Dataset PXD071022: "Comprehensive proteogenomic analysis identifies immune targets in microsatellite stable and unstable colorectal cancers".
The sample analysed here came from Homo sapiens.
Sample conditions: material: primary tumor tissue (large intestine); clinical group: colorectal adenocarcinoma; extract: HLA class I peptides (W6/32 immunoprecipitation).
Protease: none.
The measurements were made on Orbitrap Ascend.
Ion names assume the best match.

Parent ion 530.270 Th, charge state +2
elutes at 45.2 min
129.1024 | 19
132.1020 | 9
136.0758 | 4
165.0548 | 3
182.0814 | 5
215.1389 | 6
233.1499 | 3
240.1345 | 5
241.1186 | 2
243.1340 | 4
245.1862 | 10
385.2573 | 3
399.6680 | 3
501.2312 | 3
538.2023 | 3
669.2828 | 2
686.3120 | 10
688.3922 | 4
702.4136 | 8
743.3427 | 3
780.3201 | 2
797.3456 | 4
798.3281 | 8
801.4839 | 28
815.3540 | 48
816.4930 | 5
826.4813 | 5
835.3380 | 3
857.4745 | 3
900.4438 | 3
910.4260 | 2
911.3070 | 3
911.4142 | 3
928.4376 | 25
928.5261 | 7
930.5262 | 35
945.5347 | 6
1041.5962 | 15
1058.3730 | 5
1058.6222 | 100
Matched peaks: {"815.35": "b7", "928.44": "b8", "686.31": "b6", "245.19": "y2", "132.10": "y1", "798.33": "b7-NH3", "240.13": "b2-H2O", "797.35": "b7-H2O", "911.41": "b8-NH3", "900.44": "a8", "501.23": "b4", "399.67": "b7-NH3(2+)", "910.43": "b8-H2O", "669.28": "b6-NH3", "241.12": "b2-NH3"}
Match: KENENAELL
Conf.: very high
Modifications: none
Chemical formula: C44H74N12O18
Share of listed intensity explained: 33%
Protein match: Coiled-coil domain-containing protein 92 (CCDC92, Q53HC0)
Species: Homo sapiens
Neutral mass: 1058.525 Da
Probable second peptide in the scan: KEVARLETL, 2+, precursor 529.82. Ions: y2 233.15, y6 702.41, y7 801.48, b7 826.48, y8 930.53